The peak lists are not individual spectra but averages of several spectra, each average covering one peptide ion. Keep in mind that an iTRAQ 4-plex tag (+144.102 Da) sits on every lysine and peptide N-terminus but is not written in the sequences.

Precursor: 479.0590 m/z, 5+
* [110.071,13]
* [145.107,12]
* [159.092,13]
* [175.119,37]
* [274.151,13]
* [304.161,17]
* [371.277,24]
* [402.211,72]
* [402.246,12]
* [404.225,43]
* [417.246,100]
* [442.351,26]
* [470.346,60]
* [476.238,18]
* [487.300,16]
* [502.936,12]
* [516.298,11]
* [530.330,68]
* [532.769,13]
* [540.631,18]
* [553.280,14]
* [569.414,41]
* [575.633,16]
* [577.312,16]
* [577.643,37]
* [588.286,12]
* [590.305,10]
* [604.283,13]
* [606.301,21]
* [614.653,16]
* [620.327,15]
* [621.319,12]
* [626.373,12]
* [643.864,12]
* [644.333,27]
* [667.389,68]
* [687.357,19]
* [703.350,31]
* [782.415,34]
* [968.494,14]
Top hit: EQLEQLKEHWDHLLER - firm
Bonds covered: 13 of 15
Order taken from the database: L3-E4, K7-E8
Fragment annotation: 417.246 = y3, 402.211 = b2, 667.389 = y5, 530.330 = y4, 175.119 = y1, 782.415 = y6, 644.333 = b4, 540.631 = y11³⁺, 476.238 = y7-NH3²⁺, 304.161 = y2, 575.633 = b11³⁺, 487.300 = a3, 968.494 = y7, 553.280 = y8²⁺, 110.071 = imm H, 159.092 = imm W, 274.151 = b1, 643.864 = b8²⁺, 145.107 = tag ion, 402.246 = int. KE, 502.936 = y10³⁺, 621.319 = b12³⁺

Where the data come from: Species of origin: Plasmodium falciparum. The fragmentation method was HCD.